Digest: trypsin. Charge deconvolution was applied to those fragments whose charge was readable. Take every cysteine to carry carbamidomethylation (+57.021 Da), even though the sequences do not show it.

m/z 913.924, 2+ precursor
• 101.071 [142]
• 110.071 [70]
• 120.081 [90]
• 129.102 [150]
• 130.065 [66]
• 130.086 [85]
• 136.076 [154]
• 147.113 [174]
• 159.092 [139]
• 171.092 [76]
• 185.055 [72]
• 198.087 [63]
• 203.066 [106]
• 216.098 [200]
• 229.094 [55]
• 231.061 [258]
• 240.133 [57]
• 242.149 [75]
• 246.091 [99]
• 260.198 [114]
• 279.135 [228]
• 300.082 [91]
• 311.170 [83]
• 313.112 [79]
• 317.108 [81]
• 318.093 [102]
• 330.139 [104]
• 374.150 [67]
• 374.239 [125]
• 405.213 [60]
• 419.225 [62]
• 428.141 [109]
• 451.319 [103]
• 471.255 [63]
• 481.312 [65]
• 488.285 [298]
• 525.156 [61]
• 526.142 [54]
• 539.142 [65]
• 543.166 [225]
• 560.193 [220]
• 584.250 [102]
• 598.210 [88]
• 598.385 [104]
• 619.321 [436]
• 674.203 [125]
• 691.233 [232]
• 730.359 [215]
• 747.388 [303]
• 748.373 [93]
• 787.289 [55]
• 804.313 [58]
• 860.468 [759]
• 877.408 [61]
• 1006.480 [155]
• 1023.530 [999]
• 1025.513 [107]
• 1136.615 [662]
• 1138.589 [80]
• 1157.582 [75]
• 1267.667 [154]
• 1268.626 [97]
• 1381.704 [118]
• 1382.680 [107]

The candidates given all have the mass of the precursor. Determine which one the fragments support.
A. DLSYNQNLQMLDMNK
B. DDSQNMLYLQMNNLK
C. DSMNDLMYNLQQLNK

Answer: B
For the b and y ions, the match counts are 1 for A, 16 for B and 4 for C.

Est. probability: 0.99
Explained peaks: 101.071 [imm Q]; 129.102 [y1-H2O]; 130.086 [y1-NH3]; 136.076 [imm Y]; 147.113 [y1]; 198.087 [internal SQ-H2O]; 203.066 [a2]; 216.098 [internal SQ]; 229.094 [internal NN]; 231.061 [b2]; 242.149 [internal LQ]; 246.091 [internal NM]; 260.198 [y2]; 300.082 [b3-H2O]; 318.093 [b3]; 330.139 [internal SQN]; 374.150 [internal QNM]; 374.239 [y3]; 405.213 [internal YLQ]; 428.141 [b4-H2O]; 471.255 [y4-NH3]; 488.285 [y4]; 543.166 [b5-NH3]; 560.193 [b5]; 619.321 [y5]; 674.203 [b6-NH3]; 691.233 [b6]; 730.359 [y6-NH3]; 747.388 [y6]; 787.289 [b7-NH3]; 804.313 [b7]; 860.468 [y7]; 1023.530 [y8]; 1136.615 [y9]; 1267.667 [y10]; 1381.704 [y11]